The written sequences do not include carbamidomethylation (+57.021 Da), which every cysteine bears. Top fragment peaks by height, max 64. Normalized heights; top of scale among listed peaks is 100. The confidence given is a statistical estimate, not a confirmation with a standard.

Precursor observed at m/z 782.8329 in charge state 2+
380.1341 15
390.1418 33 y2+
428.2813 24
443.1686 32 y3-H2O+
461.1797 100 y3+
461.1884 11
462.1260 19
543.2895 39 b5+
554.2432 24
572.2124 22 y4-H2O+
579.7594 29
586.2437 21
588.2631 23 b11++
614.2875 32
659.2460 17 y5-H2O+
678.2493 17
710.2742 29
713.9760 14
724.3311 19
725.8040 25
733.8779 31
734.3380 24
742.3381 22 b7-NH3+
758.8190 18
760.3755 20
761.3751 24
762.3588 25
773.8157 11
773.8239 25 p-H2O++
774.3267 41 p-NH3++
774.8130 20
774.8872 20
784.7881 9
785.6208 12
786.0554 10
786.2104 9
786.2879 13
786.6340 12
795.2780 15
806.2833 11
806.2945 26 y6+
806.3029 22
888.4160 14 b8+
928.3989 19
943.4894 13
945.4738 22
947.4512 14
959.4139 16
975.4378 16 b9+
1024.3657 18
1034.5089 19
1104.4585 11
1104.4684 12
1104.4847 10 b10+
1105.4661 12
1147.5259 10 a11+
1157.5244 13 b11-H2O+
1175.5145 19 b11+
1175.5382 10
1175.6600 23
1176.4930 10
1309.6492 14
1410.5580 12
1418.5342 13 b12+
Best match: RSIADSEESEAY[+79.9663]K
Probability correct: 0.99
Mods: phosphorylation on Y12
Elemental formula: C61H98N17O29P
Mass error: +3.7 ppm
Intensity explained: 37%
Stretches of unproven order: R1-D5, S6-E7

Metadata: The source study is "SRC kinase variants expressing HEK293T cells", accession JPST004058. Biological source: Homo sapiens. The sample: strain: HEK293T; material: cell lysate; extract: TiO2 phosphopeptide enrichment. Enzyme: trypsin.